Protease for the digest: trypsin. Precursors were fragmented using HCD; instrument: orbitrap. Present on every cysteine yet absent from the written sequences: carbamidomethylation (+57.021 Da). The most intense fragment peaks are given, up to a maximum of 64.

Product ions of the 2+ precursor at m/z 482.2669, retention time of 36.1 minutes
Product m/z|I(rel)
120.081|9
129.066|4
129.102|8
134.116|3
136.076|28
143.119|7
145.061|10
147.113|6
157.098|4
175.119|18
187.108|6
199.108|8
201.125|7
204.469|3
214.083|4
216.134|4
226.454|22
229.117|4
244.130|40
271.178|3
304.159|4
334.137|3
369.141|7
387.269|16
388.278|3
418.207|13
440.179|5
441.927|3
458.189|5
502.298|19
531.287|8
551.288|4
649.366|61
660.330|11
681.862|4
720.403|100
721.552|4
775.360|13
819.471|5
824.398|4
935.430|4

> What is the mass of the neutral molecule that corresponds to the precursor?
The m/z less the proton mass (1.00728), all multiplied by 2, is 962.519 Da.

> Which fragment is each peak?
  175.12 y1+ +R
  387.27 y3+ +VL
  502.30 y4+ +D
  649.37 y5+ +F
  720.40 y6+ +A
  819.47 y7+ +V
  145.06 b2+ +SG
  244.13 b3+ +V
  271.18 y2-NH3+
  216.13 a3+
  129.10 GV-CO internal
  157.10 GV internal
  334.14 AFD internal
  120.08 F immonium

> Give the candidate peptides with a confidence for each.
SGVAFDVLR [99%]

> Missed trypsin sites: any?
None were missed.

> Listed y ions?
y1, y3, y4, y5, y6 and y7.

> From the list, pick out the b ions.
b2 and b3.